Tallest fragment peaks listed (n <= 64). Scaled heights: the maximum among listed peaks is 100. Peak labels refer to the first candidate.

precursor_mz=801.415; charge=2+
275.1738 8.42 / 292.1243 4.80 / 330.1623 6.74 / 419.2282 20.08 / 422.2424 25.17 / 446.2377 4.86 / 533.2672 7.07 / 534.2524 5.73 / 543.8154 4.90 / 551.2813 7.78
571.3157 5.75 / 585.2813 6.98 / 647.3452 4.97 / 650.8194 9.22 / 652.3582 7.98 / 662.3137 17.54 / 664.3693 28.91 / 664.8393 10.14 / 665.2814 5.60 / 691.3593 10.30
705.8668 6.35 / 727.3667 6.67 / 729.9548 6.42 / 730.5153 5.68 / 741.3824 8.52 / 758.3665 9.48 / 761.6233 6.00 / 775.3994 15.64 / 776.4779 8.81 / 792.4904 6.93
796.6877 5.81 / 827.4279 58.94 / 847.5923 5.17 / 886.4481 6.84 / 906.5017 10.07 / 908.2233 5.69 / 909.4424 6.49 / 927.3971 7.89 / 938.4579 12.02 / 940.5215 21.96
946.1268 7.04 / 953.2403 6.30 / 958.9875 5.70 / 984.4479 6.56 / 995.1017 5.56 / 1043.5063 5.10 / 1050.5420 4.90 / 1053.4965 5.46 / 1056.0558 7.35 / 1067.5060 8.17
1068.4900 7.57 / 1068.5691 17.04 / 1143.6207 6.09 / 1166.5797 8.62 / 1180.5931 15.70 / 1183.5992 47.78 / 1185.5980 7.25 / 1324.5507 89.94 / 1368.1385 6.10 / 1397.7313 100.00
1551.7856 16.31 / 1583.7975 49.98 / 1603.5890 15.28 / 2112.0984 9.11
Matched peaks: 275.1738 y2, 419.2282 b3, 422.2424 y3, 534.2524 b4, 647.3452 y5-17, 662.3137 b5, 664.3693 y5, 758.3665 b6-17, 775.3994 b6, 827.4279 y6, 938.4579 b7, 940.5215 y7, 1050.5420 y8-18, 1067.5060 b8, 1068.5691 y8, 1166.5797 y9-17, 1180.5931 b9, 1183.5992 y9, 1397.7313 y10
Peptide: GFK(hib)DQIYEIFQK (prob. 0.90)
Modified residues: hydroxyisobutyrylation on K3
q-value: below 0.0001
Species: Mus musculus
Observed mass: 1600.815 Da
Residues whose order the peaks leave open: G1-F2, Q11-K12

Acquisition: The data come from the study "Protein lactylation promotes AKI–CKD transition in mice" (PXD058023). Sample origin: Mus musculus. The study asks whether protein lactylation drives the transition from acute kidney injury to chronic kidney disease in mice. Severe and moderate ischemic AKI models (35 or 25 min bilateral renal ischemia) were compared, and the lactylome of kidney tissue was profiled over time after injury. Sample conditions: material: kidney. The peptides result from digestion with trypsin. What were the spectra measured on? timsTOF Pro. Processing: isotope clusters collapsed and converted to charge 1; other peaks left as measured.